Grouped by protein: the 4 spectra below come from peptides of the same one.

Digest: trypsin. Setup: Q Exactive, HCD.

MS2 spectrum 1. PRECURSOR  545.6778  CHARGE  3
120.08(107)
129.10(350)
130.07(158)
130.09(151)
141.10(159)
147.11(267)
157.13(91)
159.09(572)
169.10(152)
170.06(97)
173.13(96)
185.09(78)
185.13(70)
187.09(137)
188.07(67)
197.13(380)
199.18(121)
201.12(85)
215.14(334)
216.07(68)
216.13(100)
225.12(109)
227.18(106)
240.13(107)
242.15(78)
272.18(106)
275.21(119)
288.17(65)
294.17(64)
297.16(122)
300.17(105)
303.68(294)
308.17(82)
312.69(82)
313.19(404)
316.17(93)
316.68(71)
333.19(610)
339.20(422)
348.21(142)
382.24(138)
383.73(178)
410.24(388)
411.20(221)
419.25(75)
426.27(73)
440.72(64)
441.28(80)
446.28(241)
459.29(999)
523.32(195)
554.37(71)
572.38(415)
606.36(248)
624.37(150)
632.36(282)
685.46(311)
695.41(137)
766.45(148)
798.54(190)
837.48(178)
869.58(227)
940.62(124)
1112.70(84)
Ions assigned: 129.10 = y1-H2O, 130.09 = y1-NH3, 141.10 = a2, 147.11 = y1, 157.13 = internal AL-CO, 169.10 = b2, 185.09 = internal PS, 185.13 = internal AL, 197.13 = internal IT-H2O, 199.18 = internal LI-CO, 215.14 = internal IT, 216.13 = internal SK, 227.18 = internal LI, 240.13 = b3, 242.15 = internal AGL, 275.21 = y2, 297.16 = b4, 313.19 = internal PSK, 382.24 = a5, 410.24 = b5, 426.27 = internal LPSK, 441.28 = y4-H2O, 459.29 = y4, 523.32 = b6, 554.37 = y5-H2O, 572.38 = y5, 606.36 = b7-H2O, 624.37 = b7, 685.46 = y6, 695.41 = b8, 766.45 = b9, 798.54 = y7, 837.48 = b10, 869.58 = y8, 940.62 = y9, 1112.70 = y11
Best candidate: PAAGLITAAALILPSKK
Est. probability: 99%

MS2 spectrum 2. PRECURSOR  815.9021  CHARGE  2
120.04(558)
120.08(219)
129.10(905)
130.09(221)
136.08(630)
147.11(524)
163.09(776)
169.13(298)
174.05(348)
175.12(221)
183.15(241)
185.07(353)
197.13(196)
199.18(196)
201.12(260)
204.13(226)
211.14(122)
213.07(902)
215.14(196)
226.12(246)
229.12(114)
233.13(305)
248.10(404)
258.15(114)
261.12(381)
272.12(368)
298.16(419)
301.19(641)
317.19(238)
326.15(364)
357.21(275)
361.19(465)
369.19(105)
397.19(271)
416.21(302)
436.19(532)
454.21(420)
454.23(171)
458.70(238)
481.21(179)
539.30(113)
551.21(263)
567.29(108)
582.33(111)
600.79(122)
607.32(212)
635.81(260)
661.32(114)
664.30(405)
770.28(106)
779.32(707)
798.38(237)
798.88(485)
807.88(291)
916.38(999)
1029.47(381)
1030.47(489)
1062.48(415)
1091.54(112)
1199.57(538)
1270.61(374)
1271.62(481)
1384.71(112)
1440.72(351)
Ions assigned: 129.10 = y1-H2O, 130.09 = y1-NH3, 147.11 = y1, 163.09 = a1, 248.10 = b2, 258.15 = y2-H2O, 361.19 = b3, 436.19 = y3, 458.70 = y7++, 481.21 = internal HDID, 551.21 = y4, 635.81 = y11++, 664.30 = y5, 779.32 = y6, 916.38 = y7, 1029.47 = y8, 1030.47 = y8 M+1, 1199.57 = y10, 1270.61 = y11, 1271.62 = y11 M+1, 1440.72 = y13
Best candidate: W[Trp->Kynurenin]GLAGLLHDIDC[Carbamidomethyl]EK
Est. probability: 90%

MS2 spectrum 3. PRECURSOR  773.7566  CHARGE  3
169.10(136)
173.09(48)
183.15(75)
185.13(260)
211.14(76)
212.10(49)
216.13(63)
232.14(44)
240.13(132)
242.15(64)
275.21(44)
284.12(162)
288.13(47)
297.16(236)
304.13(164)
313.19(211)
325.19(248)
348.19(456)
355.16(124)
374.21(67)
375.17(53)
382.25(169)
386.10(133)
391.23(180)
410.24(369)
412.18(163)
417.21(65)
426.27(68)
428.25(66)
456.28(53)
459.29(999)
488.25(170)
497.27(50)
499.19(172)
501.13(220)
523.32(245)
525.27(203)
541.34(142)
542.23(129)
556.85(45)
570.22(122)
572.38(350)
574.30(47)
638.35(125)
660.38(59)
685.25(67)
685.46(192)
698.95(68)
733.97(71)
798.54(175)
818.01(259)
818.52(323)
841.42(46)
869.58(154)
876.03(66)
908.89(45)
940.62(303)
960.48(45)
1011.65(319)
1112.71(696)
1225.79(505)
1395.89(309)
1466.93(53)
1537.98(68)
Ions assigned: 169.10 = internal PA, 173.09 = internal TA, 183.15 = internal LP-CO, 185.13 = b2, 211.14 = internal LP, 216.13 = internal SK, 240.13 = internal PAA, 242.15 = internal AGL, 275.21 = y2, 284.12 = internal ADP, 297.16 = internal PAAG, 313.19 = internal PSK, 348.19 = b3, 355.16 = internal ADPA, 386.10 = internal YC[Trioxidation]A, 410.24 = internal PAAGL, 426.27 = internal LPSK, 459.29 = y4, 499.19 = b4, 501.13 = internal YC[Trioxidation]AD, 523.32 = internal PAAGLI, 542.23 = a5, 556.85 = y11++, 570.22 = b5, 572.38 = y5, 685.25 = b6, 685.46 = y6, 733.97 = y15++, 798.54 = y7, 818.01 = y17++, 818.52 = y17++ M+1, 869.58 = y8, 940.62 = y9, 1011.65 = y10, 1112.71 = y11, 1225.79 = y12, 1395.89 = y14, 1466.93 = y15
Best candidate: ALYC[Trioxidation]ADPAAGLITAAALILPSKK
Est. probability: 90%

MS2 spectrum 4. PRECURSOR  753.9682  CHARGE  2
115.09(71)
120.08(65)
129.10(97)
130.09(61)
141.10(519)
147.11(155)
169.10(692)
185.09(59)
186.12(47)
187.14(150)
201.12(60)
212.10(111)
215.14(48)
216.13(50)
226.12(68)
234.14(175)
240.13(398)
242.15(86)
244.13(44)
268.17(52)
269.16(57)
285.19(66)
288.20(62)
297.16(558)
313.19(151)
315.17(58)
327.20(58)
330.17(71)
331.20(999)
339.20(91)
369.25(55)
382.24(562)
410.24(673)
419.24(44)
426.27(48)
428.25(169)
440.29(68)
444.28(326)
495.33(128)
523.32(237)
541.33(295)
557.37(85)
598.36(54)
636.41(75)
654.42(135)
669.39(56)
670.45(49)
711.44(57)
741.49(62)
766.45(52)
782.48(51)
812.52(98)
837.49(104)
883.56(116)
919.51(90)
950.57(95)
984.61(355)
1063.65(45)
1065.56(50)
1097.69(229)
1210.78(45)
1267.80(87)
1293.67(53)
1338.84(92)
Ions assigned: 129.10 = y1-H2O, 130.09 = y1-NH3, 141.10 = a2, 147.11 = y1, 169.10 = b2, 185.09 = internal PS, 187.14 = internal IT-CO, 215.14 = internal IT, 216.13 = y2-H2O, 226.12 = internal TAA-H2O, 234.14 = y2, 240.13 = b3, 242.15 = internal AGL, 244.13 = internal TAA, 269.16 = a4, 297.16 = b4, 313.19 = y3-H2O, 315.17 = internal TAAA, 327.20 = internal AAAL, 331.20 = y3, 369.25 = internal AALI, 382.24 = a5, 410.24 = b5, 426.27 = y4-H2O, 444.28 = y4, 495.33 = a6, 523.32 = b6, 557.37 = y5, 670.45 = y6, 741.49 = y7, 766.45 = b9, 812.52 = y8, 837.49 = b10, 883.56 = y9, 950.57 = b11, 984.61 = y10, 1063.65 = b12, 1097.69 = y11, 1210.78 = y12, 1267.80 = y13, 1338.84 = y14
Best candidate: PAAGLITAAALILPSK
Est. probability: 99%

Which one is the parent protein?
Metal dependent phosphohydrolase (Cthe_0145, A3DBQ7, Acetivibrio thermocellus).

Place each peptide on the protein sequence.
WGLAGLLHDIDCEK (44-57), ALYCADPAAGLITAAALILPSKK (104-126), PAAGLITAAALILPSK (110-125), PAAGLITAAALILPSKK (110-126).

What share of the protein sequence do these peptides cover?
Residues covered: 37; residues in the protein: 183; coverage: 20%.